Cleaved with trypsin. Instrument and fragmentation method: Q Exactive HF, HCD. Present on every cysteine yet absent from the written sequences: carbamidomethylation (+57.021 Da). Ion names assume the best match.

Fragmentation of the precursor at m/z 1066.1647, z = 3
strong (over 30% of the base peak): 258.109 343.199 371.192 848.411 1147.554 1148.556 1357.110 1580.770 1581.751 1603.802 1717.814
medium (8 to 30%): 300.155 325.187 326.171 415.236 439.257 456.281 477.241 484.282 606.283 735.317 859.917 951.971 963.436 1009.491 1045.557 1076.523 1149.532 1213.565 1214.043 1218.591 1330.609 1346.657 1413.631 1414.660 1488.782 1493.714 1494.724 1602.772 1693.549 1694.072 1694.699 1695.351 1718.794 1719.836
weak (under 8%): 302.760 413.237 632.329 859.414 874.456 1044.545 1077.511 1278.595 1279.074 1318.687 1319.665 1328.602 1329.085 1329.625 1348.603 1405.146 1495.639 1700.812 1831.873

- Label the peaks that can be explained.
  477.241 (y4), 606.283 (y5 +E), 735.317 (y6 +E), 848.411 (y7 +L), 963.436 (y8 +D), 1076.523 (y9 +L), 1147.554 (y10 +A), 1218.591 (y11 +A), 1346.657 (y12 +Q), 1493.714 (y13 +F), 1580.770 (y14 +S), 1717.814 (y15 +H), 859.414 (y15^2), 1213.565 (y21^2), 1328.602 (y23^2 +TE), 1357.110 (y24^2 +G), 1413.631 (y25^2 +L), 258.109 (b3 +ADA), 371.192 (b4 +L), 484.282 (b5 +L), 1329.625 (y12-17), 1700.812 (y15-17), 1348.603 (y24-17^2), 1405.146 (y25-17^2), 343.199 (a4), 456.281 (a5), 300.155 (DAL internal), 413.237 (DALL internal), 859.917 (y15^2 M+1), 1148.556 (y10 M+1)

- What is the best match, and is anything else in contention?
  {"ADALLGTEMYDDAIHSFQAALDLEESNTR": "99%"}

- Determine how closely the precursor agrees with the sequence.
  Theoretical m/z 1066.1628; mass error +1.8 ppm.

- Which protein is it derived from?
  LD25575p (P58IPK, Q9VHA8), residues 349 to 377.

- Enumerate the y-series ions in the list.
  y4, y5, y6, y7, y8, y9, y10, y11, y12, y13, y14, y15, y21, y23, y24 and y25.

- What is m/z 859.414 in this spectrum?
  m/z 859.414 = y15^2; the last 15 residues (HSFQAALDLEESNTR), charge 2+.